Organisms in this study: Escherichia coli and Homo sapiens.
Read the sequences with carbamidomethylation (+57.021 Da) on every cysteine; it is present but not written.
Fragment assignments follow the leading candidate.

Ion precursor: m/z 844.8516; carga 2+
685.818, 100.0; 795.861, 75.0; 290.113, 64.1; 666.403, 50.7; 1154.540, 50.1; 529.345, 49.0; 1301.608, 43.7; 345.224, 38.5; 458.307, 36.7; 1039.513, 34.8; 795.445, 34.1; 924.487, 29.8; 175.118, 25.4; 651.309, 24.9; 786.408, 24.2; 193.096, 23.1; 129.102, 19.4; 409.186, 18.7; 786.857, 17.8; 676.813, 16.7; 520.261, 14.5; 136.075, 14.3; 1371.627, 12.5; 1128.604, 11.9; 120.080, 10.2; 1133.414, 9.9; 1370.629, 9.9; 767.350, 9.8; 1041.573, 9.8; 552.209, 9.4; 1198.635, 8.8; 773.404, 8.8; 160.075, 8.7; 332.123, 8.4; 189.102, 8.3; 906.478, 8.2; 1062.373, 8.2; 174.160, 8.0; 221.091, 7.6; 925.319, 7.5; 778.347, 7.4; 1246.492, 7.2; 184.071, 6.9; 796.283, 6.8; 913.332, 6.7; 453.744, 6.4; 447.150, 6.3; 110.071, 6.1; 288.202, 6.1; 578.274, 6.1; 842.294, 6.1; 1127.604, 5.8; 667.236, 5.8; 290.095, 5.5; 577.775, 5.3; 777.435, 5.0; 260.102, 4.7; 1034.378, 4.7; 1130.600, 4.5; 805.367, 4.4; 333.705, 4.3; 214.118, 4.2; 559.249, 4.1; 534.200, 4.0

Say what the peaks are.
110.07: imm(H), 120.08: imm(F), 136.08: imm(Y), 175.12: y1, 193.10: a2, 221.09: b2, 288.20: y2, 290.11: b3-H3PO4, 345.22: y3, 453.74: y8-H2O^2, 458.31: y4, 520.26: y9^2, 529.35: y5, 552.21: b5-H3PO4, 577.78: y10^2, 578.27: y10^2 iso1, 651.31: y11^2, 666.40: y6, 667.24: b6-H3PO4, 685.82: y12-H3PO4^2, 767.35: y13-H3PO4^2, 777.44: y7-H2O, 795.45: y7, 795.86: precursor-H3PO4^2, 796.28: b7-H3PO4, 906.48: y8-H2O, 924.49: y8, 925.32: b8-H3PO4, 1039.51: y9, 1062.37: b9-H3PO4, 1133.41: b10-H3PO4, 1154.54: y10, 1246.49: b11-H3PO4, 1301.61: y11, 1370.63: y12-H3PO4, 1371.63: y12-H3PO4 iso1

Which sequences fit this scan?
  GYS(+79.97)FDDEEHALGLR (99%)

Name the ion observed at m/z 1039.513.
Peak at m/z 1039.513, assigned y9: the last 9 residues (DEEHALGLR), charge 1+.